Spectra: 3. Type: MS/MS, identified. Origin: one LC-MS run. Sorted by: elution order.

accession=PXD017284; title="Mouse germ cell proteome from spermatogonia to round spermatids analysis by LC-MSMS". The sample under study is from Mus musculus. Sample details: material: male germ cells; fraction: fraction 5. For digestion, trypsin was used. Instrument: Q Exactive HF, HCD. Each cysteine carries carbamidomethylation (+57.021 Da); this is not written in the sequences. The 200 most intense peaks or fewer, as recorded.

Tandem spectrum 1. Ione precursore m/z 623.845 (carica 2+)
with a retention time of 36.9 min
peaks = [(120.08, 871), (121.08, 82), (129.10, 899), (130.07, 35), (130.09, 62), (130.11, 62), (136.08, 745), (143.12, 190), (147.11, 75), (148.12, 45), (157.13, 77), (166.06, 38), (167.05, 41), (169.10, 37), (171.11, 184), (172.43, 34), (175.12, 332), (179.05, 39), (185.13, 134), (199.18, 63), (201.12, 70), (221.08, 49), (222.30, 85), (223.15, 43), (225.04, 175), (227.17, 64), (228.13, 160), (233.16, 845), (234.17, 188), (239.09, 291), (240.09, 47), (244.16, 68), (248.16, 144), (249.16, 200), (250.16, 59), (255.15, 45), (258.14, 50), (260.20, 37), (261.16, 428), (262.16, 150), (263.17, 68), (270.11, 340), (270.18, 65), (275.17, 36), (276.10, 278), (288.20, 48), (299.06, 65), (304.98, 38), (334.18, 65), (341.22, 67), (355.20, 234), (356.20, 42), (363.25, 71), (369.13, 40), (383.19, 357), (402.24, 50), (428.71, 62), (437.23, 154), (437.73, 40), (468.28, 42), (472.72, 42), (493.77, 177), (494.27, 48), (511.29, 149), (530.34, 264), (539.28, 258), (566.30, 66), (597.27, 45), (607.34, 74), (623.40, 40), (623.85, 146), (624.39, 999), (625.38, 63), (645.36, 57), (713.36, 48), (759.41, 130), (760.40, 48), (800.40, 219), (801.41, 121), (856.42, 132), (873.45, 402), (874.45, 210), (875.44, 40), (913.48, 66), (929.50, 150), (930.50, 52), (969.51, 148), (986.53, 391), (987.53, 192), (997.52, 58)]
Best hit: FLLNNDKNIR
Estimated confidence: 99%
Modified residues: none
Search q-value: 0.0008
Labelled peaks:
175.12: y1
288.20: y2
402.24: y3
530.34: y4
645.36: y5
759.41: y6
873.45: y7
437.23: y7^2
986.53: y8
493.77: y8^2
261.16: b2
856.42: y7-NH3
428.71: y7-NH3^2
969.51: y8-NH3
233.16: a2
623.85: p^2
341.22: internal-LLN
120.08: imm(F)
121.08: imm(F) M+1
234.17: a2 M+1
262.16: b2 M+1
437.73: y7^2 M+1
494.27: y8^2 M+1
874.45: y7 M+1
875.44: y7 M+2
987.53: y8 M+1
Another precursor seems to contribute: VAYISFGPHAGK (2+), giving y1 147.11, b2 171.11, y3 275.17, b3 334.18, y6 566.30, y8 800.40

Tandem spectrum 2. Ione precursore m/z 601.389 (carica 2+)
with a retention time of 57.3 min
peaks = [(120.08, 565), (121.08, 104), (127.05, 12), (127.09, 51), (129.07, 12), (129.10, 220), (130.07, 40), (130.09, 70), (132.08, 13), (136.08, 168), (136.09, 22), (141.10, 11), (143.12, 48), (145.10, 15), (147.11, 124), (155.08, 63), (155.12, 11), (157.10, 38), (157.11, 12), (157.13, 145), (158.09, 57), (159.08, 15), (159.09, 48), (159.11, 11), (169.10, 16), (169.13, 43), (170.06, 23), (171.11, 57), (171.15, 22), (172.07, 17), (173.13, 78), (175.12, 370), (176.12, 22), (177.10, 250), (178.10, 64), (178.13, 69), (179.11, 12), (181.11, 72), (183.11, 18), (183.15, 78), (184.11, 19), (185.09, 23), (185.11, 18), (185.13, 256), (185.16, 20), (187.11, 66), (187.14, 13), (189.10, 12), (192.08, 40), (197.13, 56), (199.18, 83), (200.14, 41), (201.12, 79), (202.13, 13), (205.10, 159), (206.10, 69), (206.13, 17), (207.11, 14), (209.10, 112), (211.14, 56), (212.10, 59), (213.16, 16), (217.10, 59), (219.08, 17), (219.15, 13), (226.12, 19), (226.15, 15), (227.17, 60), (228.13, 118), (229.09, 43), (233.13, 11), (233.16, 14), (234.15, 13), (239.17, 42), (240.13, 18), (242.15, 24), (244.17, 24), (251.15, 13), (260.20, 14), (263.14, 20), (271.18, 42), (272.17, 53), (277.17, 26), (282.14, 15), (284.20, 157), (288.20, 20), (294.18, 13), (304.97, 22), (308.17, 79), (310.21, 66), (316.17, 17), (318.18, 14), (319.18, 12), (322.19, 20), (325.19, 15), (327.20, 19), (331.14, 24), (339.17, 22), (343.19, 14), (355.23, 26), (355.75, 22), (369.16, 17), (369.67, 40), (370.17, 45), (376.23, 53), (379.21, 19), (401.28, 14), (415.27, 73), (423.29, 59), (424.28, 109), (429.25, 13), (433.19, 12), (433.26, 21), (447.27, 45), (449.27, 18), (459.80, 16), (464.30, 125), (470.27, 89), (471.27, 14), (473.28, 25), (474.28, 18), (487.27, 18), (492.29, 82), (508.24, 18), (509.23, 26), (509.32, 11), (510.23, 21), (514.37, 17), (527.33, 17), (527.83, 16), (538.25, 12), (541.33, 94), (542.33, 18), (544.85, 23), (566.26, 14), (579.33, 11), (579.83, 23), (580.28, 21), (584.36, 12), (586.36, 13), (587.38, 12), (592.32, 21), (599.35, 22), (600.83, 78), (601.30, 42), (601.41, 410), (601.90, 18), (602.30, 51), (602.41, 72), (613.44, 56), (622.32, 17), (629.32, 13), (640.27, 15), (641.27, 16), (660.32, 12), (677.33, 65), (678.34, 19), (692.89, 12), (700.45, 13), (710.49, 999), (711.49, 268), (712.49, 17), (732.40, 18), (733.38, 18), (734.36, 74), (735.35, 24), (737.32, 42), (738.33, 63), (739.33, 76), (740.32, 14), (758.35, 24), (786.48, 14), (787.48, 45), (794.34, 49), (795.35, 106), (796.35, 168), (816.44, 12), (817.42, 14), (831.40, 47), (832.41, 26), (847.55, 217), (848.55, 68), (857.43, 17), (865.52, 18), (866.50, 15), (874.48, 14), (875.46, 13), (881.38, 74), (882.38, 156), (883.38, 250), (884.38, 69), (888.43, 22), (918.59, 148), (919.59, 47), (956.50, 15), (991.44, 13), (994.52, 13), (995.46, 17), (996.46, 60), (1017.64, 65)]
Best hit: LAVAHPVLLLR
Estimated confidence: 99%
Modified residues: none
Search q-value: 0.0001
Protein's organism: Mus musculus
Labelled peaks:
175.12: y1
288.20: y2
401.28: y3
514.37: y4
613.44: y5
710.49: y6
355.75: y6^2
847.55: y7
424.28: y7^2
918.59: y8
459.80: y8^2
1017.64: y9
544.85: y10^2
185.13: b2
284.20: b3
355.23: b4
492.29: b5
157.11: y1-H2O
158.09: y1-NH3
271.18: y2-NH3
157.13: a2
464.30: a5
242.15: internal-AVA
308.17: internal-VAH
310.21: internal-PVL
379.21: internal-AVAH
423.29: internal-PVLL
447.27: internal-HPVL
176.12: y1 M+1
711.49: y6 M+1
712.49: y6 M+2
848.55: y7 M+1
919.59: y8 M+1

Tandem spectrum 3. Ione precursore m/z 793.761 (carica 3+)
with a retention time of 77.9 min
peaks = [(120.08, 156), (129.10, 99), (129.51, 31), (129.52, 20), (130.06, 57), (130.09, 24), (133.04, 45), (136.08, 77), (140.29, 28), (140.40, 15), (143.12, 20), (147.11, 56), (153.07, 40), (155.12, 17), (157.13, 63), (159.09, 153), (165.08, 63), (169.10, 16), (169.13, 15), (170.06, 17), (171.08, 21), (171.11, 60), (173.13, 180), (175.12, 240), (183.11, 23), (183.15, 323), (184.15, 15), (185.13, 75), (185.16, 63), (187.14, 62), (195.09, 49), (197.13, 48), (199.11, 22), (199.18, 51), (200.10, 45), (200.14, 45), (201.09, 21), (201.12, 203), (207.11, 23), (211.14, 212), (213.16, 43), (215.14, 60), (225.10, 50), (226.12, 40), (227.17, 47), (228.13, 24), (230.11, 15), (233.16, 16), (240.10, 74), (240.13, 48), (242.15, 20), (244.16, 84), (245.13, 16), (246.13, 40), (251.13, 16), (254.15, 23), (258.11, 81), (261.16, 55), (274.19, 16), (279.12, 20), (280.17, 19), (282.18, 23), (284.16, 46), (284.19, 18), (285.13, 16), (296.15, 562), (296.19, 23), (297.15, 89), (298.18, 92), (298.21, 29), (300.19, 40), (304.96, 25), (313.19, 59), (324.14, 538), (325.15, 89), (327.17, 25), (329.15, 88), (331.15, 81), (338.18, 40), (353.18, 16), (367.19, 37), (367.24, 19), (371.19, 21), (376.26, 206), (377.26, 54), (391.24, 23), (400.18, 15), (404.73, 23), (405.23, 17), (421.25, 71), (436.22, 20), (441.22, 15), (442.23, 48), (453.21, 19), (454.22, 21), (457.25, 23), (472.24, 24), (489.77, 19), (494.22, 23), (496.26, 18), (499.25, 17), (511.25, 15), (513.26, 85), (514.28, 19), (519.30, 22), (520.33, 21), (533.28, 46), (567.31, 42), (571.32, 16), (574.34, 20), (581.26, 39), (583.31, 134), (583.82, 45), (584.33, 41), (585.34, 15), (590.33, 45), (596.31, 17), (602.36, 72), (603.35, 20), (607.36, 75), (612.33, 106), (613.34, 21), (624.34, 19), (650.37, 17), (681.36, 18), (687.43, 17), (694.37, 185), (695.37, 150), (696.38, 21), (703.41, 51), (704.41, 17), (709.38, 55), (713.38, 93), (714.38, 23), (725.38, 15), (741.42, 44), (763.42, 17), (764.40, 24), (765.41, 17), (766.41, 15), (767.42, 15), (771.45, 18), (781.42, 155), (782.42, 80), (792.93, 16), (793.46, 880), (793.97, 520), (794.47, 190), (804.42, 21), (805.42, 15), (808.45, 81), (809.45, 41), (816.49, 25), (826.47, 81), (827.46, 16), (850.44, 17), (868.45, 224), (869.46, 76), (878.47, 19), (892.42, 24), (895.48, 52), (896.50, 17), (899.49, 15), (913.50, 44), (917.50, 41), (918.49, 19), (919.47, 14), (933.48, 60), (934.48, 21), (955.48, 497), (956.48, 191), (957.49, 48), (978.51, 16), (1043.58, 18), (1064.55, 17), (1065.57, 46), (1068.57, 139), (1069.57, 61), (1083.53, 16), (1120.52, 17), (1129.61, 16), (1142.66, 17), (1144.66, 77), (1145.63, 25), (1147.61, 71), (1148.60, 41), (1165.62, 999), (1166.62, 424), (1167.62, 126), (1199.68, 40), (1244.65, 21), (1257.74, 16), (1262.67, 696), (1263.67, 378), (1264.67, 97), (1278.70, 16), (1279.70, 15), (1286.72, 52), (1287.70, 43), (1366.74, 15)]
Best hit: LAQEAVTLSTSLPLSSSSSVFVR
Estimated confidence: 99%
Modified residues: none
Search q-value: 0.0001
Protein's organism: Mus musculus
Labelled peaks:
175.12: y1
274.19: y2
421.25: y3
520.33: y4
607.36: y5
781.42: y7
868.45: y8
955.48: y9
1068.57: y10
1165.62: y11
583.31: y11^2
1278.70: y12
185.13: b2
313.19: b3
442.23: b4
513.26: b5
612.33: b6
713.38: b7
826.47: b8
913.50: b9
590.33: y5-NH3
763.42: y7-H2O
764.40: y7-NH3
850.44: y8-H2O
1147.61: y11-H2O
725.38: y14-NH3^2
808.45: b8-H2O
895.48: b9-H2O
157.13: a2
280.17: internal-SLP-H2O
298.18: internal-SLP
329.15: internal-AQE
400.18: internal-AQEA
472.24: internal-PLSSS
120.08: imm(F)
583.82: y11^2 M+1
584.33: y11^2 M+2
613.34: b6 M+1
714.38: b7 M+1
782.42: y7 M+1
809.45: b8-H2O M+1
956.48: y9 M+1
957.49: y9 M+2
1069.57: y10 M+1
1148.60: y11-H2O M+1
1166.62: y11 M+1
1167.62: y11 M+2
1279.70: y12 M+1